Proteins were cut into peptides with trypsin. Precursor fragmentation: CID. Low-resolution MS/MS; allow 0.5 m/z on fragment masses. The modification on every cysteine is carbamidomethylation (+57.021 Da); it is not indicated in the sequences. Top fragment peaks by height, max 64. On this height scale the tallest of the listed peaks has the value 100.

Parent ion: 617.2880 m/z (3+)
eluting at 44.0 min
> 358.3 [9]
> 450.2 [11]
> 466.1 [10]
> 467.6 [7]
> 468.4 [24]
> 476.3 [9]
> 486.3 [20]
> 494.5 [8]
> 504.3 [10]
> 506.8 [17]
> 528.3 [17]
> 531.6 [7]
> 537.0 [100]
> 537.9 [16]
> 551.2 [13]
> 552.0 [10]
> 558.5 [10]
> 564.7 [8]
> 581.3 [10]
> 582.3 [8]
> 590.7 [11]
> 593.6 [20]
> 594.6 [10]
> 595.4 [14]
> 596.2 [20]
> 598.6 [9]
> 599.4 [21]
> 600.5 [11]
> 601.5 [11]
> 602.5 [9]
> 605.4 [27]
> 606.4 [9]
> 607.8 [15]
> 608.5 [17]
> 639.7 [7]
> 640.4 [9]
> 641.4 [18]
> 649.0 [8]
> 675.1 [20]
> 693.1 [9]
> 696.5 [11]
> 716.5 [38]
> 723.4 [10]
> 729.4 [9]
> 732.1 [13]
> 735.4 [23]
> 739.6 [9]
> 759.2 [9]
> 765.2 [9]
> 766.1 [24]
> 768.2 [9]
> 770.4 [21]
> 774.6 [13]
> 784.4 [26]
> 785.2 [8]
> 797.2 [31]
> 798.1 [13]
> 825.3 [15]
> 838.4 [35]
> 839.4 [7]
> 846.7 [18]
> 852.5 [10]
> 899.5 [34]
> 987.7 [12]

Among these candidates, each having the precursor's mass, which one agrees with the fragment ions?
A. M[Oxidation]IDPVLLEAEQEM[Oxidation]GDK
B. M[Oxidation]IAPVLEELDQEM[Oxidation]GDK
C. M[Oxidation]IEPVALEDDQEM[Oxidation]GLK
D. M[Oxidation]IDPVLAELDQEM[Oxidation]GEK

Answer: B
Matched ions (b and y): 6 for A, 10 for B, 4 for C and 2 for D.

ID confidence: 0.99
Marked peaks: {"466.1": "y4", "595.4": "y5", "723.4": "y6", "838.4": "y7", "476.3": "y8++", "605.4": "y10++", "528.3": "b5", "641.4": "b6", "770.4": "b7", "899.5": "b8", "450.2": "b8++", "506.8": "b9++", "693.1": "b12++", "839.4": "y7 isotope"}